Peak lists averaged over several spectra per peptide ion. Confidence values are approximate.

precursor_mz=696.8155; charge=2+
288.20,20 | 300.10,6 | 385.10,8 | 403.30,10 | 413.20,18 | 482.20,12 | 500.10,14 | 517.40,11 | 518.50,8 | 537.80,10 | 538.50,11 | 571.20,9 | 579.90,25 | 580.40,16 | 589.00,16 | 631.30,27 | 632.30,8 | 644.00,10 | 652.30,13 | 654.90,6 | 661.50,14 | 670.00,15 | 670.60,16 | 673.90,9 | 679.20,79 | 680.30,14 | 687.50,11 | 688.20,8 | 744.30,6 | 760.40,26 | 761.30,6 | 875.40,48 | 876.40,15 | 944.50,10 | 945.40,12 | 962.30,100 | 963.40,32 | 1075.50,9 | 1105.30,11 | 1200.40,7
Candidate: ESTLSDENNDLR (secure)
Chemical formula: C54H89N17O26
Monoisotopic mass: 1391.6165 Da
Bonds covered: 9 of 11
Species: Schizosaccharomyces pombe
Peaks accounted for:
288.20,20 y2 | 300.10,6 b3-H2O | 385.10,8 y3-H2O | 403.30,10 y3 | 413.20,18 b4-H2O | 482.20,12 y8^2+ | 500.10,14 ? | 517.40,11 y4 | 518.50,8 ? | 537.80,10 ? | 538.50,11 y9^2+ | 571.20,9 ? | 579.90,25 y10-H2O^2+ | 580.40,16 ? | 589.00,16 y10^2+ | 631.30,27 y5 | 632.30,8 ? | 644.00,10 ? | 652.30,13 ? | 654.90,6 ? | 661.50,14 ? | 670.00,15 ? | 670.60,16 ? | 673.90,9 ? | 679.20,79 ? | 680.30,14 ? | 687.50,11 ? | 688.20,8 ? | 744.30,6 b7-H2O | 760.40,26 y6 | 761.30,6 y6 isotope | 875.40,48 y7 | 876.40,15 b8 | 944.50,10 y8-H2O | 945.40,12 y8-NH3 | 962.30,100 y8 | 963.40,32 y8 isotope | 1075.50,9 y9 | 1105.30,11 b10 | 1200.40,7 b11-H2O

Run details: Source species: Schizosaccharomyces pombe. Fragmentation by CID. Expect fragment mass errors of up to 0.5 m/z.